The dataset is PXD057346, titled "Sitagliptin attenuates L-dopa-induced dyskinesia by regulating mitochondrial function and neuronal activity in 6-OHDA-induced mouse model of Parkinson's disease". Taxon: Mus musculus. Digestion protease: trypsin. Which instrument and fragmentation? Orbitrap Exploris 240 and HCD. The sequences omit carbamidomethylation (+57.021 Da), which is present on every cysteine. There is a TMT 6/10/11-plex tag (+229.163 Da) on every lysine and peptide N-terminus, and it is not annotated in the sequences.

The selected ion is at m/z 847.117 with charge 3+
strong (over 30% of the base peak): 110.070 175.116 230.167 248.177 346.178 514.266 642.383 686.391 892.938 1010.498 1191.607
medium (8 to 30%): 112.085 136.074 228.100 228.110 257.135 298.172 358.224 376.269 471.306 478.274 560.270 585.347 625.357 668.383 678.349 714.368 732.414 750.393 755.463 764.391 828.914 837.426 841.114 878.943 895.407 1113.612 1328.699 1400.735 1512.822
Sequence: SIYRYDLASGATEQLPLSGLR (0.90)
Mods: only the fixed ones
Molecular formula: C110[13C]4H184N29[15N]O35
Calculated mass: 2538.3645 Da
Matched intensity: 54%
Backbone bonds with an ion: 9 of 20
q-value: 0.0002
From protein: Sortilin-related receptor (Sorl1, O88307)
Residues: 768-788
Species: Mus musculus
Observed mass: 2538.329 Da
Explained peaks: 175.116 is y1; 642.383 is y6; 755.463 is y7; 1113.612 is y10; 1328.699 is y13; 1512.822 is y15; 514.266 is b6++; 678.349 is b10++; 764.391 is b12++; 828.914 is b13++; 892.938 is b14++; 625.357 is y6-NH3; 732.414 is b4-NH3; 1010.498 is b6-NH3; 841.114 is parent-H2O+++; 298.172 is int. PLS; 112.085 is R-NH3 immonium; 136.074 is Y immonium; 230.167 is intact tag